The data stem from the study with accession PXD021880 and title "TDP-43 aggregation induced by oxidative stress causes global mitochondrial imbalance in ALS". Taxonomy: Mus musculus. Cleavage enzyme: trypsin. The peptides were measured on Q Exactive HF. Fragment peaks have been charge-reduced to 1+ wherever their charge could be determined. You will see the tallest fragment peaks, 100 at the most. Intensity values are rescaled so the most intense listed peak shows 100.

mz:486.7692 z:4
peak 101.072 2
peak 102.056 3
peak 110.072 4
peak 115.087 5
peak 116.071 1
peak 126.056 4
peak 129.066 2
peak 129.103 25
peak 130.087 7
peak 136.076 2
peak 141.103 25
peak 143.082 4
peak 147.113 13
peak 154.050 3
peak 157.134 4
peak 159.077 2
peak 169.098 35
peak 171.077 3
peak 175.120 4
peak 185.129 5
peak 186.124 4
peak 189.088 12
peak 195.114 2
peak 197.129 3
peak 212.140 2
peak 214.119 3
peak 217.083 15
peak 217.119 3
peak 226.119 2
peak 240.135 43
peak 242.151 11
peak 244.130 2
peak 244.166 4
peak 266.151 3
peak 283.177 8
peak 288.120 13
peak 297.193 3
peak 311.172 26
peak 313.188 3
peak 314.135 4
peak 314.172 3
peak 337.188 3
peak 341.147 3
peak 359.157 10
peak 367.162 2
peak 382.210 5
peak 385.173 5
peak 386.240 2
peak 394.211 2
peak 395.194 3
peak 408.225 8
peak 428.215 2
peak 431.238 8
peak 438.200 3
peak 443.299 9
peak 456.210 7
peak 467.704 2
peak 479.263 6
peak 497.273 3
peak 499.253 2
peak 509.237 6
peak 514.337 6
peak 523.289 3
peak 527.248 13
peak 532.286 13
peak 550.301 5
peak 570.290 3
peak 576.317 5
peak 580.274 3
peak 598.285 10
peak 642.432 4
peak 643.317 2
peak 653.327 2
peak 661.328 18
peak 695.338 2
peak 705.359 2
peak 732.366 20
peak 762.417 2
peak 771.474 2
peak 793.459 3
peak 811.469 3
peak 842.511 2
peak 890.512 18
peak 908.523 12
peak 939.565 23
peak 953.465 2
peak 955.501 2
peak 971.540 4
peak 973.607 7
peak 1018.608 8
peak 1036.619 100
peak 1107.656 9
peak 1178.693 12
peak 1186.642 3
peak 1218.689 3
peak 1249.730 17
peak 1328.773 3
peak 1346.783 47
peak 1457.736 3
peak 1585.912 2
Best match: SEAAPAAPAAAPPAEKAPAKK - almost certain, 99%
Molecular formula: C86H142N24O27
Calculated monoisotopic mass: 1943.0476 Da
Bond coverage: 17 of 20
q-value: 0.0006
Species: Mus musculus
Order not fixed by the main ion series: S1-E2, P18-K20
Fragment ions:
ion	m/z
y10	1036.619
y14	1346.783
int(AAP)	240.135
int(AP)	169.098
int(AAPA)	311.172
int(AP-CO)	141.103
y1-H2O	129.103
y9	939.565
y13	1249.730
b2	217.083
y1	147.113
b3	288.120
b6	527.248
y12	1178.693
a2	189.088
b7	598.285
b4	359.157
y11	1107.656
y4	443.299
y10-H2O	1018.608
int(PAAPA)	408.225
y1-NH3	130.087
b5	456.210
y5	514.337
int(PAAPAA)	479.263
b6-H2O	509.237
int(AA-CO)	115.087
y6	642.432
int(AA)	143.082
b7-H2O	580.274
y17(2+)	793.459
immonium E	102.056
int(PPAE)	395.194
b5-H2O	438.200
y14-H2O	1328.773
int(APP)	266.151
int(PAAP)	337.188
b4-H2O	341.147
int(PAEKA)	497.273
a7	570.290
int(KAP)	297.193
int(AAA)	214.119
int(PPAEK)	523.289
y7	771.474
b8	695.338
y8	842.511
y17	1585.912
y7(2+)	386.240
int(PP)	195.114
a6	499.253
a5	428.215